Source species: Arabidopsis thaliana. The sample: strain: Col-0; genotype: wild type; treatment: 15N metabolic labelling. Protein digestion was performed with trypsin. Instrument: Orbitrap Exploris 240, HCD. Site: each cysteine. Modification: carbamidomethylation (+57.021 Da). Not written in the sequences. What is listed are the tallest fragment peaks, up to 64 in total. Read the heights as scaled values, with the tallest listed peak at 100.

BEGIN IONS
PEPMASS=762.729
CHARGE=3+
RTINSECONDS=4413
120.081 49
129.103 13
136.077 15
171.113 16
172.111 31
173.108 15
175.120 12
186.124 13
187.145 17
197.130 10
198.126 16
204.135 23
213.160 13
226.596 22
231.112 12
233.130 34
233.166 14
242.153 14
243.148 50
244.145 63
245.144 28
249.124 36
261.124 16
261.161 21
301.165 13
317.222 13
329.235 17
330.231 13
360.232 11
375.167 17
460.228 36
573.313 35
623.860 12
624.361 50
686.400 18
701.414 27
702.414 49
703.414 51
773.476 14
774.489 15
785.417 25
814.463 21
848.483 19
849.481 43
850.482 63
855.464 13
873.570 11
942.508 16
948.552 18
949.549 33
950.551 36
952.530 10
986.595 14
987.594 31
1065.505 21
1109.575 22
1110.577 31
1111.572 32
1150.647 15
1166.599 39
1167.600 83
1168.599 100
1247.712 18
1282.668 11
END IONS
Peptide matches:
#1 TLGQEINVTCEVQQLLGNNR, 90%
Calculated mass: 2285.1434 Da | Intensity explained: 11% | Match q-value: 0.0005 | From protein: ATP synthase subunit beta, chloroplastic (atpB, P19366) | Neutral mass: 2285.165 Da | Residues whose order the peaks leave open: T1-V8, T9-V12, G17-N19
Fragment matches: y1 175.120 | y4 460.228 | y5 573.313 | y6 686.400 | y7 814.463 | y8 942.508 | b8 855.464 | b2-H2O 197.130 | a2 187.145